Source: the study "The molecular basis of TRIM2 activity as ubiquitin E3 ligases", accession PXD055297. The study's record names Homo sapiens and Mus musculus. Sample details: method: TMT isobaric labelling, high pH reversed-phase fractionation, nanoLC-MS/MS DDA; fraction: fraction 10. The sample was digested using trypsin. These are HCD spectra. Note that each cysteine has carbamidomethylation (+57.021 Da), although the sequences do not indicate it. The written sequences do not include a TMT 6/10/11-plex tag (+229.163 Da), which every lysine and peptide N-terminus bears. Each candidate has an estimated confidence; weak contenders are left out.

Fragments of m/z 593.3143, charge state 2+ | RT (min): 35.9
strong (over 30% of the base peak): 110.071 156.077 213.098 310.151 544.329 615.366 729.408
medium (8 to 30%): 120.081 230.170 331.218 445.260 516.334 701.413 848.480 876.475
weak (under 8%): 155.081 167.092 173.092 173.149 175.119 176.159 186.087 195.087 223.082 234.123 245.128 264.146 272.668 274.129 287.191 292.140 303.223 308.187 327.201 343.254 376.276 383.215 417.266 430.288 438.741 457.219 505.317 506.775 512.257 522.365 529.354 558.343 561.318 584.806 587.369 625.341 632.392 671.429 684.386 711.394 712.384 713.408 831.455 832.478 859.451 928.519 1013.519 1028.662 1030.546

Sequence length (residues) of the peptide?
It contains 9 residues.

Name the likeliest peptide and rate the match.
TNVANFPGH
Est. probability: 0.99

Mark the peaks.
m/z 156.077: y1
m/z 213.098: y2
m/z 310.151: y3
m/z 457.219: y4
m/z 331.218: b1
m/z 445.260: b2
m/z 544.329: b3
m/z 615.366: b4
m/z 729.408: b5
m/z 876.475: b6
m/z 1030.546: b8
m/z 195.087: y2-18
m/z 292.140: y3-18
m/z 711.394: b5-18
m/z 712.384: b5-17
m/z 859.451: b6-17
m/z 1013.519: b8-17
m/z 303.223: a1
m/z 417.266: a2
m/z 516.334: a3
m/z 587.369: a4
m/z 701.413: a5
m/z 848.480: a6
m/z 584.806: prec-17^2+
m/z 155.081: internal-PG
m/z 186.087: internal-AN
m/z 245.128: internal-FP
m/z 110.071: Imm-H
m/z 120.081: Imm-F
m/z 230.170: whole tag

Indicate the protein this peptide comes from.
Pre-mRNA-processing factor 19 (PRPF19, Q9UMS4, Homo sapiens), residues 383 to 391; the same sequence is also encoded elsewhere (other genes: 1).

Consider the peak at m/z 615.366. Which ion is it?
The peak at m/z 615.366 is assigned to b4, which represents the first 4 residues (TNVA), charge 1+.

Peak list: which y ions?
y1, y2, y3 and y4.

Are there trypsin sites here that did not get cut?
Zero.